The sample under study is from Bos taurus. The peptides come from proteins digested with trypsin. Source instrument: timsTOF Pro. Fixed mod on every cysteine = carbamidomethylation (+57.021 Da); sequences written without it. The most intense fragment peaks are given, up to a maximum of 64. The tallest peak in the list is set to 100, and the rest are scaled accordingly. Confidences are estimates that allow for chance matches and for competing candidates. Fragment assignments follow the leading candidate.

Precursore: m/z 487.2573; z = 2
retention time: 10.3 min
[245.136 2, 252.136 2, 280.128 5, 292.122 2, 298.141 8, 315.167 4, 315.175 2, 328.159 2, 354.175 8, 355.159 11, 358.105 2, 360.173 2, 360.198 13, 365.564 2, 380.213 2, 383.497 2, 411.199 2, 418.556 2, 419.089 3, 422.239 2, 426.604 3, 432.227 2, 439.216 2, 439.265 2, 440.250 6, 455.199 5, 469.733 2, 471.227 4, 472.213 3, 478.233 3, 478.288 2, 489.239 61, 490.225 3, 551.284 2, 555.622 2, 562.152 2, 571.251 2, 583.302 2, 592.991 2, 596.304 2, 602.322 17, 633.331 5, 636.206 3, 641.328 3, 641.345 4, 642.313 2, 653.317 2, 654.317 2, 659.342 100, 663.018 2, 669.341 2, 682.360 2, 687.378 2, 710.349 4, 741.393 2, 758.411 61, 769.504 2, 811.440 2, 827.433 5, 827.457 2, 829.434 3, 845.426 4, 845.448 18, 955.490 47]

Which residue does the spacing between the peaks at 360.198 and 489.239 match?
The spacing comes out at 129.041. That corresponds to glutamate (E), residue mass 129.043.

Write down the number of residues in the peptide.
Residue count: 10.

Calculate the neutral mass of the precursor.
The m/z less the proton mass (1.00728), all multiplied by 2, is 972.500 Da.

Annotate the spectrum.
659.342 y(7), 758.411 y(8), 489.239 y(5), 845.448 y(9), 602.322 y(6), 360.198 y(4), 355.159 b(4)-NH3, 298.141 b(3)-NH3, 354.175 b(4)-H2O, 827.433 y(9)-H2O, 471.227 y(5)-H2O, 315.167 b(3), 710.349 b(8)-H2O, 641.328 y(7)-H2O, 472.213 y(5)-NH3, 642.313 y(7)-NH3, 653.317 b(7)-H2O, 596.304 b(6)-H2O, 741.393 y(8)-NH3

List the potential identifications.
QSVGIEGGAR - near certain

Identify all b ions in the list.
b3.

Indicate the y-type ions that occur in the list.
y4, y5, y6, y7, y8 and y9.